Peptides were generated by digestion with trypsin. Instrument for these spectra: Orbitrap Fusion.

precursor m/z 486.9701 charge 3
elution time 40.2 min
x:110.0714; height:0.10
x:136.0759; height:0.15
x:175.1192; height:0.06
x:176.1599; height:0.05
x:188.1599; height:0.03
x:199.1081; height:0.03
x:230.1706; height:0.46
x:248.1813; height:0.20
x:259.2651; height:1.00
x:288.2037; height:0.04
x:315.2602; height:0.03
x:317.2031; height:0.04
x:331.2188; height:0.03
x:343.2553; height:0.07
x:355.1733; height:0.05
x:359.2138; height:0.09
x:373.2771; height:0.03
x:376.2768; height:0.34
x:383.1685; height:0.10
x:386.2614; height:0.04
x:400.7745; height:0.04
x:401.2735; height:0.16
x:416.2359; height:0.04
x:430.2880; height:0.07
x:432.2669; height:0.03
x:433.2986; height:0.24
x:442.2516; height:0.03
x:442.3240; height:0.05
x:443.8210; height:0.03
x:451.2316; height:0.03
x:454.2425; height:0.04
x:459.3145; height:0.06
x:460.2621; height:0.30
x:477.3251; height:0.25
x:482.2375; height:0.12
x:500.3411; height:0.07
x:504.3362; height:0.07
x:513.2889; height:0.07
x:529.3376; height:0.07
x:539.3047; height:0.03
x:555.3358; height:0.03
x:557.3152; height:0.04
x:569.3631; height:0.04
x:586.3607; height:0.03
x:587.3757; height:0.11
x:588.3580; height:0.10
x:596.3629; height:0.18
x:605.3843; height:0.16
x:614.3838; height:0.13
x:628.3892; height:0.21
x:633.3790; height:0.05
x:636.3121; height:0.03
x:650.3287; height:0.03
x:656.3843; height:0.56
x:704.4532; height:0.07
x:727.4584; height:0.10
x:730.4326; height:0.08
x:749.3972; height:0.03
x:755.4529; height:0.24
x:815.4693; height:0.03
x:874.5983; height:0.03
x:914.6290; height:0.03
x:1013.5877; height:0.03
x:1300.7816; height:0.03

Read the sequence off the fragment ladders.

Taking the precursor at m/z 486.9701 with its charge of 3+, we get a neutral mass of 1457.888 Da.

Stepping through the y ions from the C-terminus, beginning from water plus a proton (19.018):
y1 376.2768: +357.2590 = K(+229.16)
y2 477.3251: +101.0483 = T
y3 605.3843: +128.0592 = Q
y4 704.4532: +99.0689 = V
From the end of the y ladder to the whole peptide (MH+): 754.44 = a gap, not read here

Stepping through the b ions from the N-terminus, beginning from a proton (1.007):
b1 359.2138: +358.2065 = E with the terminal +229.16
b2 460.2621: +101.0483 = T
b3 557.3152: +97.0531 = P
b4 656.3843: +99.0691 = V
b5 755.4529: +99.0686 = V

[TMT6plex]-ETPVVVQTK[TMT6plex] matches; calculated mass 1457.886 Da.

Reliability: very high, 99%
Fragment assignments: 230.1706 is whole tag, 331.2188 is a1, 359.2138 is b1, 376.2768 is y1, 432.2669 is a2, 442.2516 is b2-H2O, 459.3145 is y2-H2O, 460.2621 is b2, 477.3251 is y2, 539.3047 is b3-H2O, 557.3152 is b3, 587.3757 is y3-H2O, 588.3580 is y3-NH3, 605.3843 is y3, 628.3892 is a4, 656.3843 is b4, 704.4532 is y4, 727.4584 is a5, 755.4529 is b5